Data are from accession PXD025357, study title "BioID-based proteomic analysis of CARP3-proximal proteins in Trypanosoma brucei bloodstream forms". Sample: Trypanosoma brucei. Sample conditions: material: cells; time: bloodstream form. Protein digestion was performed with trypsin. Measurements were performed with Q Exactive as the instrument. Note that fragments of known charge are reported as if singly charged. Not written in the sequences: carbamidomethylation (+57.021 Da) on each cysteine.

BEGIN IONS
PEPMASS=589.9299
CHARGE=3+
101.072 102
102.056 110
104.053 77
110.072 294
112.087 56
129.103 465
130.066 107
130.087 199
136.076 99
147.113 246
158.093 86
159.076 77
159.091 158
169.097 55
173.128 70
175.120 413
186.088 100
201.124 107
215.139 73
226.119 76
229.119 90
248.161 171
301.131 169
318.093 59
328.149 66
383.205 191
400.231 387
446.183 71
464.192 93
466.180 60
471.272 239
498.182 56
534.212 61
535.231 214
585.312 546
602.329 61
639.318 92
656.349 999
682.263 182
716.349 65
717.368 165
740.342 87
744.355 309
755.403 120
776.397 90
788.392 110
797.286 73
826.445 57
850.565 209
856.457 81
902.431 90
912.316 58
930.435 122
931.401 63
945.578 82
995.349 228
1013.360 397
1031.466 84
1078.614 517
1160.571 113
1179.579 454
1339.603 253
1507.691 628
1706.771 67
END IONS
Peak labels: {"y6": 656.349, "y5": 585.312, "y1": 175.120, "b8": 1013.360, "y3": 400.231, "imm H": 110.072, "y4": 471.272, "b8-H2O": 995.349, "b4": 535.231, "y3-NH3": 383.205, "b5": 682.263, "b2": 301.131, "y7": 755.403, "int(TV)": 201.124, "imm Q": 101.072, "int(AN)": 186.088, "imm Y": 136.076, "b3": 464.192, "y6-NH3": 639.318, "y1-NH3": 158.093, "y8": 856.457, "imm M": 104.053, "int(PQ)": 226.119, "b6": 797.286, "b3-H2O": 446.183, "int(TV-CO)": 173.128, "b7": 912.316, "imm R-NH3": 112.087, "b8-H2O 2+": 498.182, "int(AP)": 169.097}
Ranked matches:
1) HYYAM[Oxidation]DDTVANAPQR (99%)
Mods: oxidation on M5; Molecular formula: C75H110N22O26S; Theoretical neutral mass: 1766.7682 Da; Precursor mass error: -0.2 ppm; Share of listed intensity explained: 51%; Protein match: Flagellar attachment zone protein 1 conserved domain-containing protein (TB927.1.4310, Q4GYE7); Protein positions: 1042-1056; Species: Trypanosoma brucei; Precursor neutral mass: 1766.768 Da; Stretches of unproven order: H1-Y2, P13-Q14